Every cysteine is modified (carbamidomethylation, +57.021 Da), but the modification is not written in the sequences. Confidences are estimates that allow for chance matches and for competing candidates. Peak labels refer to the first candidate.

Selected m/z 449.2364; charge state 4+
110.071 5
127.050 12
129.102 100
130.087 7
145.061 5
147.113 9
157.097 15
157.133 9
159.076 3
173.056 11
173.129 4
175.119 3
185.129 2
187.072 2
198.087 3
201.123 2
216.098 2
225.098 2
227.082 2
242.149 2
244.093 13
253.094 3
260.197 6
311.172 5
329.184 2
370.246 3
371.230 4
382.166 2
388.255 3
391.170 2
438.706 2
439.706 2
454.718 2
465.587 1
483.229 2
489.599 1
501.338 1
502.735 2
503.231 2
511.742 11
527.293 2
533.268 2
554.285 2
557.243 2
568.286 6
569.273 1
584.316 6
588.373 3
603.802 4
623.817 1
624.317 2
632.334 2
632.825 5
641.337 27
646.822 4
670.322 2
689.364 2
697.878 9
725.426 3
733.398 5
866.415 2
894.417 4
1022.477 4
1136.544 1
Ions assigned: 147.11 [y1 +K] | 260.20 [y2 +I] | 388.26 [y3 +Q] | 501.34 [y4 +I] | 588.37 [y5 +S] | 725.43 [y6 +H] | 527.29 [y9++ +GRD] | 584.32 [y10++ +N] | 641.34 [y11++ +N] | 697.88 [y12++ +I] | 465.59 [y12+++] | 733.40 [y13++ +A] | 157.10 [b2 +GV] | 130.09 [y1-NH3] | 370.25 [y3-H2O] | 371.23 [y3-NH3] | 632.33 [y11-H2O++] | 632.83 [y11-NH3++] | 689.36 [y12-NH3++] | 129.10 [a2] | 145.06 [GD-CO internal] | 157.13 [AI-CO internal] | 159.08 [DA-CO internal] | 173.06 [GD internal] | 173.13 [SI-CO internal] | 185.13 [AI internal] | 187.07 [DA internal] | 201.12 [SI internal] | 225.10 [HS internal] | 242.15 [IQ internal] | 244.09 [GDA internal] | 253.09 [DH internal] | 311.17 [SIQ-H2O internal] | 329.18 [SIQ internal] | 110.07 [Imm-H]
Best hit: GVGDAINNGRDHSIQIK, 0.99
Molecular formula: C74H124N26O26
Monoisotopic mass: 1792.9180 Da
Mass error: -0.8 ppm
Explained intensity: 77%
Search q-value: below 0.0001
Protein: Laminin subunit alpha-3 (LAMA3, Q16787)
Protein positions: 2669-2685
Organism: Homo sapiens

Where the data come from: Sample organism: Homo sapiens. The sample: material: integrin adhesion complexes from keratinocytes; time: 72 h culture; extract: DTBP-crosslinked integrin adhesion complex isolation, in-gel trypsin digestion. Cleavage enzyme: trypsin. Instrument: Q Exactive HF.